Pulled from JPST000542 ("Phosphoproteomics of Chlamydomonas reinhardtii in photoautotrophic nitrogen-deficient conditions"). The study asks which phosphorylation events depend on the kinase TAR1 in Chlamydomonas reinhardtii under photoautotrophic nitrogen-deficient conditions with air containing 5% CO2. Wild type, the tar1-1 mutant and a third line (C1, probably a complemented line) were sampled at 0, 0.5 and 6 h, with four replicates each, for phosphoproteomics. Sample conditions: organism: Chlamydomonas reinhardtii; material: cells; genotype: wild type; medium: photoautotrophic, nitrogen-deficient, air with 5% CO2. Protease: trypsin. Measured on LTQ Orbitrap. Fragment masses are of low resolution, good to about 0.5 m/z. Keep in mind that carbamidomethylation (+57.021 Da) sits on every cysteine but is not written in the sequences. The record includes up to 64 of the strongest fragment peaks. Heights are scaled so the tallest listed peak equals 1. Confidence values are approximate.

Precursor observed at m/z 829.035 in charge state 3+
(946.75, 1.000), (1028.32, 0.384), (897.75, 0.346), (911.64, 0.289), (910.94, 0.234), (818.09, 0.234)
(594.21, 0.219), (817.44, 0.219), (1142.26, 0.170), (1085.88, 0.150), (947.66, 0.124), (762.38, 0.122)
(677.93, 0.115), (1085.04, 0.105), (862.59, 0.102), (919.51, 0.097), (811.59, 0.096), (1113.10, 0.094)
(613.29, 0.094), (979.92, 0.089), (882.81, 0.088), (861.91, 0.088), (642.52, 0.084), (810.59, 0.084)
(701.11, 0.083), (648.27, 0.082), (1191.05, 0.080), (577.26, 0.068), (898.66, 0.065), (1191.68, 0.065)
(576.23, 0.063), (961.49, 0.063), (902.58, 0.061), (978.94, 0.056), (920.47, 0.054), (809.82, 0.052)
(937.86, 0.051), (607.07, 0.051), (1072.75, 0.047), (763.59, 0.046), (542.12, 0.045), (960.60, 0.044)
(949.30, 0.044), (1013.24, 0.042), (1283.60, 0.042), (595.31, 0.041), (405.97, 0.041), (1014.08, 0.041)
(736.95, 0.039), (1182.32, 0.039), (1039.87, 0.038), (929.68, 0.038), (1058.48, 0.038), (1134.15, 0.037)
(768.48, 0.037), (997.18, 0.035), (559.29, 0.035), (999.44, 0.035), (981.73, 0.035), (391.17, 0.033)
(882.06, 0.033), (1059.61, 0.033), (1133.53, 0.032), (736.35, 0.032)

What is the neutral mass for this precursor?
From (m/z − 1.00728) × 3 we get 2484.083 Da.

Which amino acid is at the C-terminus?
It is lysine (K).

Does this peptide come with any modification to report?
Yes, it is modified: phosphorylation on S14.

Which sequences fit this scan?
DSNNYAGYEATLKS[+79.9663]ENGVTFPK
Certainty: probable
Close rivals: DSNNYAGYEAT[+79.9663]LKSENGVTFPK (unlikely)
Same sequence; the site is what is uncertain.

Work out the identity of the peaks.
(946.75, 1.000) y(17)++, (1028.32, 0.384) y(18)++, (897.75, 0.346) y(17)-H3PO4++, (911.64, 0.289) unassigned, (910.94, 0.234) unassigned, (818.09, 0.234) unassigned
(594.21, 0.219) b(5), (817.44, 0.219) unassigned, (1142.26, 0.170) y(20)++, (1085.88, 0.150) unassigned, (947.66, 0.124) unassigned, (762.38, 0.122) y(7)
(677.93, 0.115) unassigned, (1085.04, 0.105) y(19)++, (862.59, 0.102) b(15)++, (919.51, 0.097) b(16)++, (811.59, 0.096) unassigned, (1113.10, 0.094) unassigned
(613.29, 0.094) unassigned, (979.92, 0.089) unassigned, (882.81, 0.088) y(15)++, (861.91, 0.088) y(16)-H3PO4++, (642.52, 0.084) unassigned, (810.59, 0.084) unassigned
(701.11, 0.083) y(12)++, (648.27, 0.082) y(6), (1191.05, 0.080) unassigned, (577.26, 0.068) b(5)-NH3, (898.66, 0.065) unassigned, (1191.68, 0.065) unassigned
(576.23, 0.063) b(5)-H2O, (961.49, 0.063) unassigned, (902.58, 0.061) unassigned, (978.94, 0.056) y(18)-H3PO4++, (920.47, 0.054) unassigned, (809.82, 0.052) unassigned
(937.86, 0.051) unassigned, (607.07, 0.051) unassigned, (1072.75, 0.047) b(20)-H3PO4++, (763.59, 0.046) unassigned, (542.12, 0.045) unassigned, (960.60, 0.044) y(9)-H3PO4
(949.30, 0.044) unassigned, (1013.24, 0.042) unassigned, (1283.60, 0.042) unassigned, (595.31, 0.041) b(5) isotope, (405.97, 0.041) unassigned, (1014.08, 0.041) unassigned
(736.95, 0.039) unassigned, (1182.32, 0.039) unassigned, (1039.87, 0.038) unassigned, (929.68, 0.038) unassigned, (1058.48, 0.038) y(9), (1134.15, 0.037) unassigned
(768.48, 0.037) unassigned, (997.18, 0.035) unassigned, (559.29, 0.035) unassigned, (999.44, 0.035) unassigned, (981.73, 0.035) unassigned, (391.17, 0.033) y(3)
(882.06, 0.033) unassigned, (1059.61, 0.033) unassigned, (1133.53, 0.032) unassigned, (736.35, 0.032) y(13)++

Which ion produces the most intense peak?
At m/z 946.75 the ion is y(17)++, which denotes the last 17 residues (AGYEATLKSENGVTFPK), charge 2+.

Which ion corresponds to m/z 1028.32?
Peak m/z 1028.32 -> y(18)++: the last 18 residues (YAGYEATLKSENGVTFPK), charge 2+.